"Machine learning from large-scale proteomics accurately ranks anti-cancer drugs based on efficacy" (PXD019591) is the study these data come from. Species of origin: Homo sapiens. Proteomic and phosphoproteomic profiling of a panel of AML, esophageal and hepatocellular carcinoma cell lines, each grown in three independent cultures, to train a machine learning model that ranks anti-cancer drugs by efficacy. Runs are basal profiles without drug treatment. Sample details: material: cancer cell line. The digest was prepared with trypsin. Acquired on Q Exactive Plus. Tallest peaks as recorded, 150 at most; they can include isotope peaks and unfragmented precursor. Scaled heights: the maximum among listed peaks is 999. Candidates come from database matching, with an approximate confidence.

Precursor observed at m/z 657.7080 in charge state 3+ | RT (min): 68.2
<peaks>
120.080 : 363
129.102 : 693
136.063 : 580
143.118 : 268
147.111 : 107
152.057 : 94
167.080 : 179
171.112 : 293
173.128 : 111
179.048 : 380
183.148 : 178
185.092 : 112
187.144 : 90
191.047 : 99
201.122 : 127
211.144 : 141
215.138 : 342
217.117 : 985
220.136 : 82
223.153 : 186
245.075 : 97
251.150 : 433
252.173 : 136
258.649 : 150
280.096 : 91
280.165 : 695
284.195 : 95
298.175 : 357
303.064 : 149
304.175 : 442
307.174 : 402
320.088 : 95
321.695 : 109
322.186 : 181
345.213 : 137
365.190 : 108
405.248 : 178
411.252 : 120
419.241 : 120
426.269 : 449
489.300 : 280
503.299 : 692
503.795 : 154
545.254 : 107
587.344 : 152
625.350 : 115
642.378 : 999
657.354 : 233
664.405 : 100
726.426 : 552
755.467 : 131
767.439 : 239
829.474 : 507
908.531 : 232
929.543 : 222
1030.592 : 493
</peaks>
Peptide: HLAPPPLLS[+79.9663]PLLPSIKPT, almost certain, 99%
Mods: phosphorylation on S9
Molecular formula: C91H152N21O25P
Calculated mass: 1970.1006 Da
Precursor error: +0.8 ppm
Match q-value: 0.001
Protein: Mediator of DNA damage checkpoint protein 1 (MDC1, Q14676)
Position in protein: 1060-1077
Species: Homo sapiens
Fragment ions: 167.080 (internal PS-H2O); 183.148 (internal PL-CO); 185.092 (internal PS); 201.122 (b4-H2O^2); 211.144 (internal PL); 217.117 (y2); 223.153 (a2); 251.150 (b2); 258.649 (b5^2); 298.175 (b6-H2O^2); 304.175 (b3-H2O); 307.174 (b6^2); 321.695 (y6^2); 322.186 (b3); 345.213 (y3); 405.248 (internal PPPL); 411.252 (b8-H2O^2); 419.241 (b4); 426.269 (y8-NH3^2); 503.299 (b10-H3PO4^2); 503.795 (b10-H3PO4^2 13C); 625.350 (y6-NH3); 642.378 (y6); 726.426 (b7); 755.467 (y7); 908.531 (b9-H3PO4)